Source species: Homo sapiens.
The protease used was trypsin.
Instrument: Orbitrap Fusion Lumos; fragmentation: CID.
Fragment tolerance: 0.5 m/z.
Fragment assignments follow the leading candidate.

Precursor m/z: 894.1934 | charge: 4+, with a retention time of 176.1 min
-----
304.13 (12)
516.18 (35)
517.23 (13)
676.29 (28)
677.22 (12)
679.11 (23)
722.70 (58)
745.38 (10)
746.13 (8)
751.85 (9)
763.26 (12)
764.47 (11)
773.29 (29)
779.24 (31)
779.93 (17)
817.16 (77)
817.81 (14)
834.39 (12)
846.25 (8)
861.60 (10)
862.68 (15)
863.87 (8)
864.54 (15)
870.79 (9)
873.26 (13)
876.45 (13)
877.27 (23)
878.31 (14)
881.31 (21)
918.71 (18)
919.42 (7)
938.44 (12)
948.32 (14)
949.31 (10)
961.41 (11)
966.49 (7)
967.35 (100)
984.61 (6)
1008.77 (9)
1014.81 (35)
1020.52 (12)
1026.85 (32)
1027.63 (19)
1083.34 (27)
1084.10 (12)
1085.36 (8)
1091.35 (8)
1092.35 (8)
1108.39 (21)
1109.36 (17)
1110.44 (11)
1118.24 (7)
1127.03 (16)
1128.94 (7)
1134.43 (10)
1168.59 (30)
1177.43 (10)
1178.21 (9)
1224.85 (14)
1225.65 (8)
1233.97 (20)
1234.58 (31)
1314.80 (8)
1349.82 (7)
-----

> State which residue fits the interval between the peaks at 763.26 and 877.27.
It works out to 114.01, which fits asparagine (N) (residue mass 114.04).

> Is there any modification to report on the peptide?
The answer is yes: a TMT 6/10/11-plex tag on the N-terminus, carbamidomethylation on C22 and carbamidomethylation on C26.

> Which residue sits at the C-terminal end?
Residue: arginine (R).

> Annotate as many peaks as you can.
y2 +ER	304.13
y4 +PD	516.18
y5 +C(+57.02)	676.29
y6 +S	763.26
y7 +N	877.27
y8 +A	948.32
y9 +C(+57.02)	1108.39
b10(2+)	679.11
b15(2+)	918.71
b17(2+) +SE	1026.85
b18(2+) +L	1083.34
b19(2+) +S	1127.03
b20(2+) +T	1177.43
b21(2+) +L	1233.97
y9-NH3	1091.35
b21-H2O(2+)	1224.85
y4 13C	517.23
y5 13C	677.22
y7 13C	878.31
y8 13C	949.31
y9 13C	1109.36

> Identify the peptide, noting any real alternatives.
(+229.16)-LYQNSPLSSHPVVALSELSTLC(+57.02)ANSC(+57.02)PDER (confidence 99%)

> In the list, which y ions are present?
y2, y4, y5, y6, y7, y8 and y9.

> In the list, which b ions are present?
b10, b15, b17, b18, b19, b20 and b21.

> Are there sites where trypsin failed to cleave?
No missed cleavages.

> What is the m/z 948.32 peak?
m/z 948.32: y8, the last 8 residues (ANSCPDER), charge 1+.